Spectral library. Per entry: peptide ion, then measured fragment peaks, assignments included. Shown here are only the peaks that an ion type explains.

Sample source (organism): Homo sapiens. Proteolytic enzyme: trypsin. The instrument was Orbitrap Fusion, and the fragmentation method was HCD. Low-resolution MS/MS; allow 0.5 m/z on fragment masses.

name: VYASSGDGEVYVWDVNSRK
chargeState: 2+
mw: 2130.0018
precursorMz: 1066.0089
mz_array: [129.20,136.13,147.12,159.12,235.14,263.18,334.24,390.21,487.29,490.24,504.33,505.30,547.35,548.29,586.32,603.39,604.35,680.50,718.43,726.54,848.44,855.87,866.43,887.43,899.60,904.51,905.56,934.94,965.43,966.46,1003.60,1016.68,1057.06,1128.50,1166.65,1167.64,1209.56,1227.55,1265.73,1266.69,1394.86,1451.86,1452.80,1566.87,1567.77,1623.85,1624.84,1692.84,1710.86,1711.85,1797.95,1798.93,1868.96,1869.97]
intensity_array: [134,204,51,78,396,564,233,85,65,63,236,102,882,188,97,422,191,152,448,152,164,152,254,126,258,999,260,255,173,120,558,261,263,87,799,338,57,90,415,207,76,321,170,79,37,128,60,18,121,61,61,32,60,37]
annotation: ["y1-18","imm Y","y1","imm W","a2","b2","b3","y3","y4-17","b5-18","y4","y4 13C","b6-18","b6-18 13C","y5-17","y5","y5 13C","b7","y6","y12^2+","b9-18","y15^2+","b9","y7-17","y16^2+","y7","y7 13C","y17^2+","b10","b10 13C","y8","y18^2+","p-18^2+","b11","y9","y9 13C","b12-18","b12","y10","y10 13C","y11","y12","y12 13C","y13","y13 13C","y14","y14 13C","y15-18","y15","y15 13C","y16","y16 13C","y17","y17 13C"]
Reliability: secure

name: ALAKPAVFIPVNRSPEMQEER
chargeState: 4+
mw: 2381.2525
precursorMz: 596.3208
mz_array: [175.12,185.18,304.11,415.27,491.52,651.46,652.47,687.97,692.41,736.60,793.01,798.52,866.65,911.61]
intensity_array: [40,24,47,32,154,116,45,95,50,999,54,177,40,41]
annotation: ["y1","b2","y2","y3-18","y12^3+","b7","b7 13C","y11^2+","y5","y12^2+","y13^2+","b8","y14^2+","b9"]
Reliability: secure

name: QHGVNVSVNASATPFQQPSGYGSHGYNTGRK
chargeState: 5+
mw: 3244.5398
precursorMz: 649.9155
mz_array: [129.14,136.08,352.96,360.24,361.67,466.98,519.33,531.19,618.46,635.32,661.30,692.54,704.37,741.09,795.52,803.43,804.59,821.51,860.21,932.56,933.63,991.29,1006.49,1041.73,1076.59,1077.52,1239.62,1247.69,1265.65,1266.74,1296.72,1297.72,1383.60,1384.78,1480.81,1481.82]
intensity_array: [61,33,138,45,50,61,101,81,112,142,221,226,160,999,224,83,92,72,108,60,41,286,25,33,81,42,13,24,17,14,22,15,18,12,57,50]
annotation: ["y1-18","imm Y","b7-18^2+","y3","b7^2+","y8^2+","b5-17","y15-18^3+","b6-17","b6","y18^3+","y13^2+","b7-18","y14^2+","y7","b8-18 or y23-18^3+","b8-17 or y15^2+","b8","y16-18^2+","y8","y8 13C","y18^2+","b10","y19^2+","y10","y10 13C","y11","b13-18","b13","b13 13C","y12","y12 13C","y13","y13 13C","y14","y14 13C"]
Reliability: secure

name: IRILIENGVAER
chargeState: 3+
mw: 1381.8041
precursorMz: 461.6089
mz_array: [175.20,253.23,270.27,314.29,375.26,376.23,383.34,468.38,474.35,496.43,497.42,531.38,532.32,581.49,609.47,628.37,645.40,646.41,738.52,756.42,757.38,774.40,852.59,891.57,909.59,910.57]
intensity_array: [362,131,154,154,999,229,184,192,183,748,265,342,127,247,505,130,326,142,318,120,211,103,54,55,220,141]
annotation: ["y1","b2-17","b2","y6-18^2+","y3","y3 13C","b3","a4","y4","b4","b4 13C","y5","y5 13C","a5","b5","y6-17","y6","y6 13C","b6","y7-18","y7-17","y7","b7","b8-18","b8","b8 13C"]
Reliability: secure

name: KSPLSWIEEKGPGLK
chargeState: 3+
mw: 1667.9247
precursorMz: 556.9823
mz_array: [129.09,147.09,159.09,216.14,397.29,471.32,485.38,551.32,622.24,679.02,699.41,718.45,727.60,762.05,771.09,857.47,858.51,941.44,970.60,1156.64,1157.58,1226.69,1227.68,1243.72,1244.67,1356.77,1357.71]
intensity_array: [983,265,293,154,117,295,345,385,172,254,194,168,999,168,620,526,221,64,227,141,84,27,16,224,115,73,29]
annotation: ["y1-18","y1","imm W","b2","y4-17","y5","y13^3+ or a5","p-18^3+","y11^2+","y12^2+","b6","y13-18^2+","y13^2+","b14^2+ or y14-18^2+","y14^2+","y8","y8 13C","b8","y9","y10","y10 13C","y11-17","y11-17 13C","y11","y11 13C","y12","y12 13C"]
Reliability: secure